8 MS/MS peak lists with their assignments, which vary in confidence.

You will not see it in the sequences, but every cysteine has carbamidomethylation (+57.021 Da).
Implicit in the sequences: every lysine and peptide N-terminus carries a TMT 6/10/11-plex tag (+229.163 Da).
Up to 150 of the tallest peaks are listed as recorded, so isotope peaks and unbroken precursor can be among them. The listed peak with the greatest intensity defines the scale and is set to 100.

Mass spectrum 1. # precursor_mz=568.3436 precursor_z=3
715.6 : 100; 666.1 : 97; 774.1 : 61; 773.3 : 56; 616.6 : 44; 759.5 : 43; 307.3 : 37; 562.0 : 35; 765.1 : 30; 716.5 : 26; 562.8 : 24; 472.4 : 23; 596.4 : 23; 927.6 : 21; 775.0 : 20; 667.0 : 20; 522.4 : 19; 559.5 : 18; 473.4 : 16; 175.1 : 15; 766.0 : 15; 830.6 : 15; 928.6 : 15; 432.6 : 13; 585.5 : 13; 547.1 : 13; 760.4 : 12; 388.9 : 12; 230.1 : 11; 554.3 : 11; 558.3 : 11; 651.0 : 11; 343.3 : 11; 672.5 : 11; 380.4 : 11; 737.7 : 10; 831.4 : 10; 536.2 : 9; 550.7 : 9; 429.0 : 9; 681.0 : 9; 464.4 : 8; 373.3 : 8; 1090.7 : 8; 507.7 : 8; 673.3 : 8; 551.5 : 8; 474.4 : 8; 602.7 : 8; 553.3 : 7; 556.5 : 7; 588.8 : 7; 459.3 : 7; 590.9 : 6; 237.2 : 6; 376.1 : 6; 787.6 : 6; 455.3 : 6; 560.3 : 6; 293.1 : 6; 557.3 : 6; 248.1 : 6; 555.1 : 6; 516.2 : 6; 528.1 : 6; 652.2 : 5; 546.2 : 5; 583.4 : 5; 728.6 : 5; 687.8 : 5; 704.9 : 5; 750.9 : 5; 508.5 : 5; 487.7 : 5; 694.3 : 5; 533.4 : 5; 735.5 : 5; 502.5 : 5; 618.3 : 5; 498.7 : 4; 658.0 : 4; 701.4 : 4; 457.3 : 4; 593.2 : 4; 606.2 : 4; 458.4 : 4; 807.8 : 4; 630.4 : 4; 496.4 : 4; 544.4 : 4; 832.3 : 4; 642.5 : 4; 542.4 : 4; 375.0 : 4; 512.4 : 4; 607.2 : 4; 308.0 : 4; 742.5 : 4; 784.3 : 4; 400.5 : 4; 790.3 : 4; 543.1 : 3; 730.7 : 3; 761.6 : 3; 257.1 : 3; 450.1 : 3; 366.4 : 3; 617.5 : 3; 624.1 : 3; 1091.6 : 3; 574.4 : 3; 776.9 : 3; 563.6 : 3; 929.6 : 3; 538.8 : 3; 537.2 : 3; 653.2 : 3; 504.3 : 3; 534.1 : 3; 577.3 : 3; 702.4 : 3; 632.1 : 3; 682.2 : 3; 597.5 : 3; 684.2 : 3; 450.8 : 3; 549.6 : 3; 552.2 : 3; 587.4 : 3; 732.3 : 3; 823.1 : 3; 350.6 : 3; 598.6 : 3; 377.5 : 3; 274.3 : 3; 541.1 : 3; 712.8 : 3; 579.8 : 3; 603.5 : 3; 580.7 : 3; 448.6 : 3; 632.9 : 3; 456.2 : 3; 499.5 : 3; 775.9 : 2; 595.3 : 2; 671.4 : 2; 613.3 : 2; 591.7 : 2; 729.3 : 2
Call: LNRYPASSLVVVR
Chance of being right: 0.99
Close rivals: none in contention
Interpreted peaks: y1 (175.1), y2 (274.3), b3(2+) (307.3), b1 (343.3), y3 (373.3), y7(2+) (380.4), b4(2+) (388.9), b2 (457.3), y4 (472.4), y5 (585.5), b3-NH3 (596.4), b3-NH3 M+1 (597.5), b9(2+) (616.6), b10(2+) (666.1), y6 (672.5), y12(2+) (681.0), b11(2+) (715.6), y7 (759.5), y7 M+1 (760.4), b12(2+) (765.1), y8 (830.6), y8 M+1 (831.4), y9 (927.6), y9 M+1 (928.6), y10 (1090.7), y10 M+1 (1091.6)

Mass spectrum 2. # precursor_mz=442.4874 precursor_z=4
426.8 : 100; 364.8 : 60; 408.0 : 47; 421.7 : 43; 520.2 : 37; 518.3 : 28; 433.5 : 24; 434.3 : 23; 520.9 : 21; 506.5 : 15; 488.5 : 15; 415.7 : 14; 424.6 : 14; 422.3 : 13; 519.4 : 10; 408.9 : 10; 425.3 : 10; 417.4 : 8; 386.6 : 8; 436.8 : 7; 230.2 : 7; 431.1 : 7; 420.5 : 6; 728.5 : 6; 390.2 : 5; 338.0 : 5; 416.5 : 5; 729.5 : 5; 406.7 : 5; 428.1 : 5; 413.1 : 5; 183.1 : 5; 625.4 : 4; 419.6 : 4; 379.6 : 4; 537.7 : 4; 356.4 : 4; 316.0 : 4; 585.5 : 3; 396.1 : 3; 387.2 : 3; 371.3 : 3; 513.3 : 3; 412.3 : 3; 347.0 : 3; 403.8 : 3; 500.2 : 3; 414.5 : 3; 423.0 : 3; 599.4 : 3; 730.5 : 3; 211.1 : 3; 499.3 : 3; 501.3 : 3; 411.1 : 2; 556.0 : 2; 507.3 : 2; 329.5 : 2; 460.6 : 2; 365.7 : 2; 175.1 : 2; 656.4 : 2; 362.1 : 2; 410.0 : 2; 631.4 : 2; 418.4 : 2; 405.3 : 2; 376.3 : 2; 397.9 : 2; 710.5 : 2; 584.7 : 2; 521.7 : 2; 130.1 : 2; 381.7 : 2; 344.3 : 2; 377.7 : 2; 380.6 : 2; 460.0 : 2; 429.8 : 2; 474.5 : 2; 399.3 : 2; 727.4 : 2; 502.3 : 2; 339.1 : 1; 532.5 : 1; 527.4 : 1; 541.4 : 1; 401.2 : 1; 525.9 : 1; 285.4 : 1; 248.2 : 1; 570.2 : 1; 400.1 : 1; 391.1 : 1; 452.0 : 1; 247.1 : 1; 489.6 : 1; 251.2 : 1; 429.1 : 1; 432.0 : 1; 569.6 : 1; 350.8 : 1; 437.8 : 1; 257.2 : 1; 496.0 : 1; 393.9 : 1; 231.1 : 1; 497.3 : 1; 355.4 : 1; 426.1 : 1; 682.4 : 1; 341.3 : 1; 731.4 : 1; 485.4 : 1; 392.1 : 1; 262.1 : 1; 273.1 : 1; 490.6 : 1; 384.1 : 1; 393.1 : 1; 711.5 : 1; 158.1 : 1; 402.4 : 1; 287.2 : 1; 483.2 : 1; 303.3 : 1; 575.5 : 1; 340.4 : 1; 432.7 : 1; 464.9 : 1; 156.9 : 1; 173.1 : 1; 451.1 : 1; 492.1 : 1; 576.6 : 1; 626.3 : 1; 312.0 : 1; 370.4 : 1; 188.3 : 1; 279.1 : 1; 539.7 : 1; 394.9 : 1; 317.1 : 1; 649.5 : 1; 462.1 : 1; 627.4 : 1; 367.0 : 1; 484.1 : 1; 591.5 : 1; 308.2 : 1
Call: GNTRPM[Oxidation]HPIQQSR
Chance of being right: 0.99
Close rivals: none in contention
Interpreted peaks: y1 (175.1), y6(2+) (364.8), y3 (390.2), y3 M+1 (391.1), b9(3+) (417.4), y7(2+) (433.5), y4 (518.3), y4 M+1 (519.4), b7(2+) (520.2), y5 (631.4), y6 (728.5)

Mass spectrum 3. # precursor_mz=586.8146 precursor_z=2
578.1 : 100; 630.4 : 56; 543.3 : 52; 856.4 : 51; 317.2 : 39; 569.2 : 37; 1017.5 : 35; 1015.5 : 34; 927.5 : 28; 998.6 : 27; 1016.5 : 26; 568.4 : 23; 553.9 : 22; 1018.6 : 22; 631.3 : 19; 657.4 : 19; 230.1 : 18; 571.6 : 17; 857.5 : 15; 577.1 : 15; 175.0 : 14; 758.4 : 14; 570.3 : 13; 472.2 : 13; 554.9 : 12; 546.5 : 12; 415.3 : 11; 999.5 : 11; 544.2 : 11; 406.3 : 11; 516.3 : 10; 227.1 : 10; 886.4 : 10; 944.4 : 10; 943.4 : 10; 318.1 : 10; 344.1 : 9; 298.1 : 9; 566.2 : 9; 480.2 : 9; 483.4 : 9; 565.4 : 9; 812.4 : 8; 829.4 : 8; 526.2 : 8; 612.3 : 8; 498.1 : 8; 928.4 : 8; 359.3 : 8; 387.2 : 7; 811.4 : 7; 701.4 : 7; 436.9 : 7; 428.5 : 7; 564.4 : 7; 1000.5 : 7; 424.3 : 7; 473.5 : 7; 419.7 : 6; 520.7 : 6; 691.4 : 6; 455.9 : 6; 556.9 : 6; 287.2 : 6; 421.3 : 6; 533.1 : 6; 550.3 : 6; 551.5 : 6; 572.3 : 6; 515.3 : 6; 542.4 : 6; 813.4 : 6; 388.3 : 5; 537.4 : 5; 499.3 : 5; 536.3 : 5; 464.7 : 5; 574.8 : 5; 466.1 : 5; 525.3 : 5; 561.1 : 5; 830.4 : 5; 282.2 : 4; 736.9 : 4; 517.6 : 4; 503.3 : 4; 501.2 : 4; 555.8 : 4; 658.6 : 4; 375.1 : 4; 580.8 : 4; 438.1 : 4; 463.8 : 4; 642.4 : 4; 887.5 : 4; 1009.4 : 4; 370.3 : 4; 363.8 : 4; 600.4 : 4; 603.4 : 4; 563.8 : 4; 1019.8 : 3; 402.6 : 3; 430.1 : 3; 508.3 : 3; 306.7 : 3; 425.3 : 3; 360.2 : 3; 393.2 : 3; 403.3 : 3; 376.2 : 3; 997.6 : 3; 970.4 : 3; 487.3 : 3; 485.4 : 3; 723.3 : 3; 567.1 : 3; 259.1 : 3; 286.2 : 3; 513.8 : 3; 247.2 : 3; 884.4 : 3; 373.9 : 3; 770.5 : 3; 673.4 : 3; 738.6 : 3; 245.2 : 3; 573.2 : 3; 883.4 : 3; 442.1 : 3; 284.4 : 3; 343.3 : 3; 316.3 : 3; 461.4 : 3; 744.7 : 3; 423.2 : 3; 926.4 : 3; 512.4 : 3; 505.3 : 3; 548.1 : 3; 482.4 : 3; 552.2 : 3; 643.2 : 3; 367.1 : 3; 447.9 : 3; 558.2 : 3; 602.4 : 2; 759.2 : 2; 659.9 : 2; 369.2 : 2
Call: SPESDRPR
Chance of being right: 0.35
Close rivals: anything else 0.65
Interpreted peaks: y1 (175.0), b1 (317.2), a3 (515.3), y4 or b3 (543.3), p-H2O(2+) (578.1), b4-H2O or y5-H2O (612.3), y5 (630.4), y5 M+1 (631.3), y7 (856.4), y7 M+1 (857.5), b6-H2O (883.4), b7 (998.6), b7 M+1 (999.5)

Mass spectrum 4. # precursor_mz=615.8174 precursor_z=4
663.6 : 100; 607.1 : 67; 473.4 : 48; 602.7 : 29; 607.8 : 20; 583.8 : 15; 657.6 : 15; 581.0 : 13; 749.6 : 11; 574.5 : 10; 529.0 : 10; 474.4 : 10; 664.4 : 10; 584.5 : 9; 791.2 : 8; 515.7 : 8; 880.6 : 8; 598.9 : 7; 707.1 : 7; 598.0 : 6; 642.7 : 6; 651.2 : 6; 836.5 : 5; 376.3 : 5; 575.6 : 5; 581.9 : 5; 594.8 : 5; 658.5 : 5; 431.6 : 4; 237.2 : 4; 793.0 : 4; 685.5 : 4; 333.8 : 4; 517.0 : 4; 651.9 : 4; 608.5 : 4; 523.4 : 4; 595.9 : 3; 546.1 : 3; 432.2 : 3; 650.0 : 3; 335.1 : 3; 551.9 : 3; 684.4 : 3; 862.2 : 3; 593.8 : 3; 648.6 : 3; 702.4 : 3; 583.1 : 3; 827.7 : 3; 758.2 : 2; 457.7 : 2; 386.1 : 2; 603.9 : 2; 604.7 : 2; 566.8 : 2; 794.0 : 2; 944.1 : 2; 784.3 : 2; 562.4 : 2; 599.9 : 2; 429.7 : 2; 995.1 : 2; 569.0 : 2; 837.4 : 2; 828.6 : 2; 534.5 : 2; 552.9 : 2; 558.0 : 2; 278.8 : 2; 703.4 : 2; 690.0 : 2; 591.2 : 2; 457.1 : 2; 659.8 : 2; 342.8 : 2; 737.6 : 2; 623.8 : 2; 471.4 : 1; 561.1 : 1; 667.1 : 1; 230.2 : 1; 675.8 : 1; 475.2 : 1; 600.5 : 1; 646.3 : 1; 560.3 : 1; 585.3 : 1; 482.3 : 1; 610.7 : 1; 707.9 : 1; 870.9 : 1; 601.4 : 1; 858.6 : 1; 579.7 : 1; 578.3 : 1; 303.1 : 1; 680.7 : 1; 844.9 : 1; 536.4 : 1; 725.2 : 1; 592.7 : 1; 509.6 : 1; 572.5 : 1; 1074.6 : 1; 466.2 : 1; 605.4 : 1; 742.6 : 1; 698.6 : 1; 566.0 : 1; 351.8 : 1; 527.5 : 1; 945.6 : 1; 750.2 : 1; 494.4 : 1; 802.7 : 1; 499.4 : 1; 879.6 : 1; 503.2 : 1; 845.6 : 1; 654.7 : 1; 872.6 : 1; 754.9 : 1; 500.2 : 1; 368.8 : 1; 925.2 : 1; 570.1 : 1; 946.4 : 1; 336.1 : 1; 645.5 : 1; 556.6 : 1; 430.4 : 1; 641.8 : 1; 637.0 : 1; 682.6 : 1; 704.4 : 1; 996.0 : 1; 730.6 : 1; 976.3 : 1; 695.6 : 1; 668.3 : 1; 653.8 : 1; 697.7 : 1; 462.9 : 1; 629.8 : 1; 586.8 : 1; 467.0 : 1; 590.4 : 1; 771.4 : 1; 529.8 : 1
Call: SSSSFHPAPGNAQSSSQTPK
Chance of being right: 0.99
Close rivals: none in contention
Interpreted peaks: y2 (473.4), y2 M+1 (474.4), y3 (574.5), y3 M+1 (575.6), b10-H2O(2+) (583.8), b11(2+) (650.0), y17(3+) (657.6), y4 (702.4), b13(2+) (749.6), y14-H2O(2+) (791.2), b14(2+) (793.0), b15(2+) (836.5), b17(2+) (944.1)

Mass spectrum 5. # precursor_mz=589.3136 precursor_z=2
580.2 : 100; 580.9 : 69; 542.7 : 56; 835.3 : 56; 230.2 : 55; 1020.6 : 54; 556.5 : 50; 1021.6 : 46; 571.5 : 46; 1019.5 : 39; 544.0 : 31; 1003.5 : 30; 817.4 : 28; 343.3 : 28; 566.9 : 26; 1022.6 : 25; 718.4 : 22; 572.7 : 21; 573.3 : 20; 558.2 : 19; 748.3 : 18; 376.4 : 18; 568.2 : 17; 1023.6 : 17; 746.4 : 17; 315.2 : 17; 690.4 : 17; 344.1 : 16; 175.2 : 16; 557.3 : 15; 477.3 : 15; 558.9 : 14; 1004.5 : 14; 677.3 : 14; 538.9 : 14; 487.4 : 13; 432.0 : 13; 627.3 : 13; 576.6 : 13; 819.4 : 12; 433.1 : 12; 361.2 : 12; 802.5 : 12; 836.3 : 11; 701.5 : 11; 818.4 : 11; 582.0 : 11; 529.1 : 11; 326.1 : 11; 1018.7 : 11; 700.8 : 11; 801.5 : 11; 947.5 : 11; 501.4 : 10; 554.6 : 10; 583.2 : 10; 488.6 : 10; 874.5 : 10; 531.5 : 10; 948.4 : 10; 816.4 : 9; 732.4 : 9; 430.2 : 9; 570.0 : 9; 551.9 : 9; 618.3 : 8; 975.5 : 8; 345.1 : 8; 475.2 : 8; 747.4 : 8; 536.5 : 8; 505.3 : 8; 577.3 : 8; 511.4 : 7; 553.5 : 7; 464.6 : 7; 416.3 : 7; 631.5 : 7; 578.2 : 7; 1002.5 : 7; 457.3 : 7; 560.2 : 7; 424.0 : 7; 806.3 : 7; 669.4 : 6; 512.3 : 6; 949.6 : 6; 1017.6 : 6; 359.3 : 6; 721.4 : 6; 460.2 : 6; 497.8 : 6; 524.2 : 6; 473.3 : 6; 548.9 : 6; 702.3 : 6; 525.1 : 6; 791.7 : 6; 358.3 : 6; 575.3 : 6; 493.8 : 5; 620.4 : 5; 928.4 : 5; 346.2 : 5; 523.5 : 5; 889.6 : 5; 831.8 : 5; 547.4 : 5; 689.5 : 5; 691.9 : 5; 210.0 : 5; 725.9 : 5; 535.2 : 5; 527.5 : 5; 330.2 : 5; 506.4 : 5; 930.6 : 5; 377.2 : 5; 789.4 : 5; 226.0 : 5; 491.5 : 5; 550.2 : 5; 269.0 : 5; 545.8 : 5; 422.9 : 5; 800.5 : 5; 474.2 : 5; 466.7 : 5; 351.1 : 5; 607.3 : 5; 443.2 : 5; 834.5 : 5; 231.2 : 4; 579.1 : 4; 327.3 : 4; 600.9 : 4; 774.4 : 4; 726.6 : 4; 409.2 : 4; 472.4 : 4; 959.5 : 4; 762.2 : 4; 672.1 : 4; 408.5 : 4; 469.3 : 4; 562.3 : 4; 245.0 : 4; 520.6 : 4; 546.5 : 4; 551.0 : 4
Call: LSAGCVGER
Chance of being right: 0.99
Close rivals: none in contention
Interpreted peaks: y1 (175.2), a1 (315.2), b1 (343.3), y3 (361.2), b2 (430.2), y4-NH3 (443.2), y4 (460.2), a3 (473.3), b3 (501.4), p-H2O(2+) (580.2), y6 (677.3), b5 (718.4), y7 (748.3), b6 (817.4), y8 (835.3), y8 M+1 (836.3), b7 (874.5), b8 (1003.5), b8 M+1 (1004.5)

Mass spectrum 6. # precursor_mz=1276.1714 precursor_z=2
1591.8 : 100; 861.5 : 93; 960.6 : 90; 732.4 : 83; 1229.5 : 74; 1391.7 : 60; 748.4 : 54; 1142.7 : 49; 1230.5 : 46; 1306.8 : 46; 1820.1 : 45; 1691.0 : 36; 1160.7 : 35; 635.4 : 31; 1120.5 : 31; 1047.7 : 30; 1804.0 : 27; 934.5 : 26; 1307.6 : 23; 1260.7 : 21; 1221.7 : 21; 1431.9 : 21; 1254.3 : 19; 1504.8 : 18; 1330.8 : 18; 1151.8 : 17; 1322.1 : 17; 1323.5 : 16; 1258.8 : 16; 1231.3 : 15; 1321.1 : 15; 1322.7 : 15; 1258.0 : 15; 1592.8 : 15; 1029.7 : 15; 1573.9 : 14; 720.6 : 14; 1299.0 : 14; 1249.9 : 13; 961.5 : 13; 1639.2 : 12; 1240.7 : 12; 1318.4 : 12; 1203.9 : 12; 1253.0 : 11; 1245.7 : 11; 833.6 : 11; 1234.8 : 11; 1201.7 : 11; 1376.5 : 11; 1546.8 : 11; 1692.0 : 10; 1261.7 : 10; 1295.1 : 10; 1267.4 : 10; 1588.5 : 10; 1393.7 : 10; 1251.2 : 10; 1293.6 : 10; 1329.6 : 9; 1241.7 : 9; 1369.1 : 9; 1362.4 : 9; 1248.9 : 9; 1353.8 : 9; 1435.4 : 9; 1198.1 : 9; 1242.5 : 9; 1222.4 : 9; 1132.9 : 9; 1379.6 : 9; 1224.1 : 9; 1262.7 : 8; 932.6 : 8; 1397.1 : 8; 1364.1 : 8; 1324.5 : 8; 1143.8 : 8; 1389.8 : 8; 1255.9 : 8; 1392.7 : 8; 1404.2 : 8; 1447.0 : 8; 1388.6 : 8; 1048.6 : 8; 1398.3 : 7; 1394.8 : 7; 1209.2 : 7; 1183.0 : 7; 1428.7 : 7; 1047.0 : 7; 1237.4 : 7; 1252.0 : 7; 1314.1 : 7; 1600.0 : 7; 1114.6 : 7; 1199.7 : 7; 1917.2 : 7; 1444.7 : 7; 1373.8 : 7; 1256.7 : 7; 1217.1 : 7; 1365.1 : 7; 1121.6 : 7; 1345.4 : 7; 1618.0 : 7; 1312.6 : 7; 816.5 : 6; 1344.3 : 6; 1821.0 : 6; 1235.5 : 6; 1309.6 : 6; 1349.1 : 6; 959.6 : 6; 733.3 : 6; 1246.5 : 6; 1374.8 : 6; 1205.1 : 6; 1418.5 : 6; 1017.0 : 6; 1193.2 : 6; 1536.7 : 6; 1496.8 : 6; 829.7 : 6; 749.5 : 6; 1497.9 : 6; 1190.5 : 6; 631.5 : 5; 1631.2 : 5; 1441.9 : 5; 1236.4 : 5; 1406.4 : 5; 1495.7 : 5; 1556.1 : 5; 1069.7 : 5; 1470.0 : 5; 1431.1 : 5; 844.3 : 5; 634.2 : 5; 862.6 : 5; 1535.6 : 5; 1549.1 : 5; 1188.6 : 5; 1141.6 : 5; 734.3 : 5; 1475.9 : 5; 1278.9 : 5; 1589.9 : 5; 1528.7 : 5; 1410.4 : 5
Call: FSGNLLVSLLGTWSDTSSGGPAR
Chance of being right: 0.90
Close rivals: none in contention
Interpreted peaks: b4 (635.4), a5 (720.6), y8 (732.4), y8 M+1 (733.3), b5 (748.4), b5 M+1 (749.5), a6 (833.6), b6 (861.5), b6 M+1 (862.6), a7 (932.6), y10 (934.5), b7 (960.6), b7 M+1 (961.5), b8-H2O (1029.7), b8 (1047.7), b8 M+1 (1048.6), y11 (1120.5), y11 M+1 (1121.6), b9-H2O (1142.7), b9 (1160.7), y12 (1221.7), b10-H2O (1255.9), b10-H2O M+1 (1256.7), p-H2O(2+) (1267.4), b11 (1330.8), y14-H2O (1373.8), y14-H2O M+1 (1374.8), y14 (1391.7), y14 M+1 (1392.7), b12 (1431.9), y15 (1504.8), y16 (1591.8), y16 M+1 (1592.8), b13-H2O (1600.0), b13 (1618.0), y17 (1691.0), y17 M+1 (1692.0), y18 (1804.0), b15 (1820.1), b15 M+1 (1821.0), y19 (1917.2)

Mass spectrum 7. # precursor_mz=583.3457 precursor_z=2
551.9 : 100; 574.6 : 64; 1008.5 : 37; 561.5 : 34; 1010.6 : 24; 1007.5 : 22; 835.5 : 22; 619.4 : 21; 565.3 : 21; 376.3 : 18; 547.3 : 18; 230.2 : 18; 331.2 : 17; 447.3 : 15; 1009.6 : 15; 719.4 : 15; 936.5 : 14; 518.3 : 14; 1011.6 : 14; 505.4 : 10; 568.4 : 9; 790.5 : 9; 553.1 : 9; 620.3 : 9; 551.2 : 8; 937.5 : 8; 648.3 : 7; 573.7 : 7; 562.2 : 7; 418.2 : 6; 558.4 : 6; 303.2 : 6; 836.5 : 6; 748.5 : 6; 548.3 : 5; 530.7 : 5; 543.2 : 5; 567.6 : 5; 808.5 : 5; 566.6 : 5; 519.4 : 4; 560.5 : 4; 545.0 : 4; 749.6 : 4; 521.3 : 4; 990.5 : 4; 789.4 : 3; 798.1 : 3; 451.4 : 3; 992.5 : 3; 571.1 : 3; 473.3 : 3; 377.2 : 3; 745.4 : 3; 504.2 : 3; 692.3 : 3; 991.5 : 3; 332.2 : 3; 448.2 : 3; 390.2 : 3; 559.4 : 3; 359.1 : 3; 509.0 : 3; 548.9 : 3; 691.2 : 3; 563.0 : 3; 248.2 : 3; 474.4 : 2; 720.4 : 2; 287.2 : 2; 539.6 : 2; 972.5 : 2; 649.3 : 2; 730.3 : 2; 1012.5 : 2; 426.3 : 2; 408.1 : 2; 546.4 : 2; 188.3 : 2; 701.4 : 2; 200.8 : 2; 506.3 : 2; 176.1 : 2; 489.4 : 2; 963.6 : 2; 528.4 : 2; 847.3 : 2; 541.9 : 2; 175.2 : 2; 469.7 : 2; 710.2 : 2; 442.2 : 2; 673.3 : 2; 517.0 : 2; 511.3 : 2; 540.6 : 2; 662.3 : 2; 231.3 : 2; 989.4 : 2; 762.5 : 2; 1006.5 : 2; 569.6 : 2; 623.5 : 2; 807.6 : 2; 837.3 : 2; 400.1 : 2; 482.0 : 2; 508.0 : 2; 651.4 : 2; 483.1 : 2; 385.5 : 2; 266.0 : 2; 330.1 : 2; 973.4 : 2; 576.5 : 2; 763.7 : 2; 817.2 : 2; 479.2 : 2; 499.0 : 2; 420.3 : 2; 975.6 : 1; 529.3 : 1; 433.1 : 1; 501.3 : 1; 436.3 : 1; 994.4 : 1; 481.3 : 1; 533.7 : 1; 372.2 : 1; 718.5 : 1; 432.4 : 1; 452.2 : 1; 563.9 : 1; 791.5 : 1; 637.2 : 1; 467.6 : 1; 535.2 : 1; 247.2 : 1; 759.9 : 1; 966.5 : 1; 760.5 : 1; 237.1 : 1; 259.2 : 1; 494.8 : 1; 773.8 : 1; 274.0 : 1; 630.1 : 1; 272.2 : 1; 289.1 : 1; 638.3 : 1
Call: TSETAAK
Chance of being right: 0.99
Close rivals: none in contention
Interpreted peaks: a1 (303.2), b1 (331.2), y1 (376.3), y1 M+1 (377.2), a2 (390.2), y2 (447.3), y2 M+1 (448.2), y3 (518.3), b3 (547.3), b3 M+1 (548.3), p-H2O(2+) (574.6), y4 (619.4), y4 M+1 (620.3), b4 (648.3), b4 M+1 (649.3), b5-H2O (701.4), b5 (719.4), b5 M+1 (720.4), y5 (748.5), b6 (790.5), b6 M+1 (791.5), y6 (835.5), y6 M+1 (836.5)

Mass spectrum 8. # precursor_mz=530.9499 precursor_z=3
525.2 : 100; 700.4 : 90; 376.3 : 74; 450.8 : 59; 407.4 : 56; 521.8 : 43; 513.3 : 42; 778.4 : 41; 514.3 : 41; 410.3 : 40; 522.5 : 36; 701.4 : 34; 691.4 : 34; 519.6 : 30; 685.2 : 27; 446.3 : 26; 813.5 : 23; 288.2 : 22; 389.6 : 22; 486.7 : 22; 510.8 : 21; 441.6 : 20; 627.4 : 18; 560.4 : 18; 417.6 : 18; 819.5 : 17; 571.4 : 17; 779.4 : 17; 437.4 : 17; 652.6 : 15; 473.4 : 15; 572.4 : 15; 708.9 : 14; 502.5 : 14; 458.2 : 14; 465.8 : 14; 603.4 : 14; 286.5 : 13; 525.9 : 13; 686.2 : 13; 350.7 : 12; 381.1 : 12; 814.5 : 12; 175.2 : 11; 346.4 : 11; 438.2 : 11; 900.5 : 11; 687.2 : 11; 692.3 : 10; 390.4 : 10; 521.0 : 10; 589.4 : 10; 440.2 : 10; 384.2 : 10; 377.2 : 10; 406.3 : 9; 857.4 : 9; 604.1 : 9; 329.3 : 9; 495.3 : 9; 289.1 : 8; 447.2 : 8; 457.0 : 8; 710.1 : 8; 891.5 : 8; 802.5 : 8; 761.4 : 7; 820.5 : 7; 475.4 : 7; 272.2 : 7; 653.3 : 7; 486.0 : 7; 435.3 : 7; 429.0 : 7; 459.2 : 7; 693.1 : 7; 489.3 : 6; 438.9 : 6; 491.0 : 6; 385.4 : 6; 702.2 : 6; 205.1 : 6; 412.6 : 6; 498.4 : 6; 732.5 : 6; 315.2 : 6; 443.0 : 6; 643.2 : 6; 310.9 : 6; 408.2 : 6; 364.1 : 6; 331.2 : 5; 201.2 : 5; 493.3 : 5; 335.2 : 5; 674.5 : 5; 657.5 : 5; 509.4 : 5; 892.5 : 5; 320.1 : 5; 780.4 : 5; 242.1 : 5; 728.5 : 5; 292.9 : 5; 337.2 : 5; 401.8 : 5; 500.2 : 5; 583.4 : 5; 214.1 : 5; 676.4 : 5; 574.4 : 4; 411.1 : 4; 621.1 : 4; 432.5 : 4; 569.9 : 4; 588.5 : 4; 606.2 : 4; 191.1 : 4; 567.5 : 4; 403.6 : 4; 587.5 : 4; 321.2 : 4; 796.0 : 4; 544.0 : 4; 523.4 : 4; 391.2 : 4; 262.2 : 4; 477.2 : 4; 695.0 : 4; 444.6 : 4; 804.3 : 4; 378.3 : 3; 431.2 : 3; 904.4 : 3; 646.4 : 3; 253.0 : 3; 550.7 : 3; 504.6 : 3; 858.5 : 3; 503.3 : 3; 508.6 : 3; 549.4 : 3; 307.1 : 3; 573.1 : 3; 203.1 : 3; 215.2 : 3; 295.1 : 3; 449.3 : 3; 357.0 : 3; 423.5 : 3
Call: DLLELSCNELR
Chance of being right: 0.99
Close rivals: none in contention
Interpreted peaks: y1 (175.2), y2 (288.2), y5(2+) (346.4), b5(2+) (407.4), y7(2+) (446.3), b6(2+) (450.8), y8(2+) (510.8), y4-H2O (513.3), b7-H2O(2+) (521.8), p-H2O(3+) (525.2), b3 (571.4), b9(2+) (652.6), y5 (691.4), y5 M+1 (692.3), b4 (700.4), b4 M+1 (701.4), b10(2+) (708.9), y6 (778.4), y6 M+1 (779.4), b5 (813.5), b5 M+1 (814.5), y7 (891.5), y7 M+1 (892.5), b6 (900.5)

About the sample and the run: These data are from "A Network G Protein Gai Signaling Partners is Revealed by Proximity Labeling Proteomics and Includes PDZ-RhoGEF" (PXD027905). Derived from Homo sapiens. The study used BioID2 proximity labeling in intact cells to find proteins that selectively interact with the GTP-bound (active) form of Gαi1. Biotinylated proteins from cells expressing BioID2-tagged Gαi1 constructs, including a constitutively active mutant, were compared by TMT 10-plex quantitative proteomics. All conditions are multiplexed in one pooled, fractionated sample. Reduction with DTT, chloroacetamide alkylation, trypsin digestion, C18 desalting, TMT10plex labeling, pooled, high-pH reversed-phase fractionation into 8 fractions; nano-LC C18 50 cm, Orbitrap Fusion, multinotch SPS-MS3 quantitation. Digest: trypsin. The fragmentation method was CID, and the measurements were made on Orbitrap Fusion. Fragment m/z values are accurate only to about 0.5.